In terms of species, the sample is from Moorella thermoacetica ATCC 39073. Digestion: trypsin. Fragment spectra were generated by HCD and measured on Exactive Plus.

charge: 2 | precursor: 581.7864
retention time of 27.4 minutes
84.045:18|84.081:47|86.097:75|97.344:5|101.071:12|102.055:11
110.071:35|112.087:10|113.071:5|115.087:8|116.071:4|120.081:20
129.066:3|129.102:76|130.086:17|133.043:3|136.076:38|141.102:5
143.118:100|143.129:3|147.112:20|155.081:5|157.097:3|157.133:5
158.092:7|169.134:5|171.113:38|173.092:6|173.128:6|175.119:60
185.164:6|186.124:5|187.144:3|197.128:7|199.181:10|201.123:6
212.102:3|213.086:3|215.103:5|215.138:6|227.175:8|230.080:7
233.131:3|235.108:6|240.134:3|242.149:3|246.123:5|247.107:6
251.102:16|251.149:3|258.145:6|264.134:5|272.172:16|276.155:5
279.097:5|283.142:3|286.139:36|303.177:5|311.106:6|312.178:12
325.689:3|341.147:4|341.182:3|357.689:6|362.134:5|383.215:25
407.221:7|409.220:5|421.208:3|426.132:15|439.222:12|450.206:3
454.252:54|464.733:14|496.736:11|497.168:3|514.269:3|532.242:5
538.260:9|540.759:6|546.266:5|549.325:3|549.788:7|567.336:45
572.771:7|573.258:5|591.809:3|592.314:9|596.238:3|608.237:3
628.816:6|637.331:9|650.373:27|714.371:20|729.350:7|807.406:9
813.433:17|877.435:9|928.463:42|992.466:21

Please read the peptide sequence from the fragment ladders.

Charge 2+ and m/z 581.7864 put the neutral mass of the precursor at 1161.558 Da.

y ladder, starting at 19.018 for water plus a proton, read from the C-terminus:
y1 175.119: +156.101 = R
y2 312.178: +137.059 = H
y3 383.215: +71.037 = A
y4 454.252: +71.037 = A
y5 567.336: +113.084 = L/I
y6 714.371: +147.035 = M(+15.99)
y7 877.435: +163.064 = Y
y8 992.466: +115.031 = D
Step from the final y ion to the whole peptide (MH+): 170.10 = a gap that could be A + V, or G + L/I

b fragments, read from the N-terminus, starting with one proton (1.007):
b2 171.113: +170.106 = a gap that could be A + V, or G + L/I
b3 286.139: +115.026 = D
b5 596.238: +310.099 = a gap that could be M(+15.99) + Y

These singly charged ions give only part of the sequence: [170.106 Da]DYM[+15.9949]LAAHR. Read L as L or I.

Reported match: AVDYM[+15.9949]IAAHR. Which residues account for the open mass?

170.106 = AV (calculated 170.106)
Total: 1161.560 Da calculated, 1161.558 Da from the precursor.

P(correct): 0.99
Fragment matches:
mz,ion
86.097,imm. L/I
110.071,imm. H
112.087,imm. R-NH3
136.076,imm. Y
143.118,a2
158.092,y1-NH3
171.113,b2
175.119,y1
215.103,internal VD
251.102,internal DY-CO
258.145,a3
279.097,internal DY
286.139,b3
311.106,internal YM[+15.9949]
312.178,y2
325.689,y6-CH4SO 2+
357.689,y6 2+
383.215,y3
407.221,y7-CH4SO 2+
426.132,internal DYM[+15.9949]
439.222,y7 2+
454.252,y4
464.733,y8-CH4SO 2+
496.736,y8 2+
514.269,y9-CH4SO 2+
532.242,b5-CH4SO
546.266,y9 2+
549.788,precursor-CH4SO 2+
567.336,y5
596.238,b5
650.373,y6-CH4SO
714.371,y6
813.433,y7-CH4SO
877.435,y7
928.463,y8-CH4SO
992.466,y8